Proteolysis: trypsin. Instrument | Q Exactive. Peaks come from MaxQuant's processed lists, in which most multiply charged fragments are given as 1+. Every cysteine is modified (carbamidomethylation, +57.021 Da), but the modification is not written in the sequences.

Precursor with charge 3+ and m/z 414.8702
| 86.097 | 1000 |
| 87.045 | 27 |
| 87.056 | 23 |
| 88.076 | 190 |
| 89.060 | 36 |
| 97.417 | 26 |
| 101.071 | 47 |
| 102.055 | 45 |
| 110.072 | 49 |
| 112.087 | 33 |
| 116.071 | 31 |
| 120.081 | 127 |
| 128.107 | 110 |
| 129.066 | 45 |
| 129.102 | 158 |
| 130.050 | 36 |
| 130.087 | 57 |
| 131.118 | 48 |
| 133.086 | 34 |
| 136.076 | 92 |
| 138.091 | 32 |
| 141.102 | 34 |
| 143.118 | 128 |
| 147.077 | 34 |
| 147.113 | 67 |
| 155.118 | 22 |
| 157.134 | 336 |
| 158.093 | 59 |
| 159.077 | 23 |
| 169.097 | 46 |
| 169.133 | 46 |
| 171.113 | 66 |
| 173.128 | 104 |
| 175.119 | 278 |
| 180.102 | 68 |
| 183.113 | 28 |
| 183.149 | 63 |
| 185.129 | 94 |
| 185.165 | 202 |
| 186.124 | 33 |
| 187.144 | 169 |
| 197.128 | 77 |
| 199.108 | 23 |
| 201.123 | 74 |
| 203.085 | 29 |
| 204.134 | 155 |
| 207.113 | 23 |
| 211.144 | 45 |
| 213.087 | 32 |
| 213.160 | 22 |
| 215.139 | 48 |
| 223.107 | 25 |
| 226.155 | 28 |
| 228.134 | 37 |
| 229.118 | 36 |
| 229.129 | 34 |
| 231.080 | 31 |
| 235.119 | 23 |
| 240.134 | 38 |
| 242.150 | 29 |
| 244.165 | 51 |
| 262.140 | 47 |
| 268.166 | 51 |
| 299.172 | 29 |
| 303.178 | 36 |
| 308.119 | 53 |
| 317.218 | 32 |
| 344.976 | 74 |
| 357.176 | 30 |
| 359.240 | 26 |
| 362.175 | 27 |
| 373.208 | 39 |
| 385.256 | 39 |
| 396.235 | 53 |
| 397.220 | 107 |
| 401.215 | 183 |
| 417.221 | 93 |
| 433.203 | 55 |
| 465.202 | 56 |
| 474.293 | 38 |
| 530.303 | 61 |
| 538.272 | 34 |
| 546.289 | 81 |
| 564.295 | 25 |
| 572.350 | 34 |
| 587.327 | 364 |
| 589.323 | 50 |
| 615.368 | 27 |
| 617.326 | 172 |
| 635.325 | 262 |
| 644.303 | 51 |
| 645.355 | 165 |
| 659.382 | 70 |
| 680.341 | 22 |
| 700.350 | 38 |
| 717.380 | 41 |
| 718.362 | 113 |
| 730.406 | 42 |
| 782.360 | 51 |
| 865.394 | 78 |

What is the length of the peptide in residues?
It has 10 residues.

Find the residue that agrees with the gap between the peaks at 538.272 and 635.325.
Difference 97.053, in line with proline (P) (residue mass 97.053).

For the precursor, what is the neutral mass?
It comes to 1241.589 Da, via (m/z − 1.00728) × 3.

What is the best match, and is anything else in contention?
VTIM[+15.9949]M[+15.9949]PHPER
Probability: 0.99

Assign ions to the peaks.
86.097 L/I immonium
102.055 E immonium
110.072 H immonium
112.087 R-NH3 immonium
158.093 y1-NH3
173.128 a2
175.119 y1
183.113 b2-H2O
201.123 b2
362.175 TIM[+15.9949] internal
401.215 y3
433.203 y7-CH4SO++
465.202 y7++
538.272 y4
635.325 y5
718.362 y6-CH4SO
782.360 y6
865.394 y7-CH4SO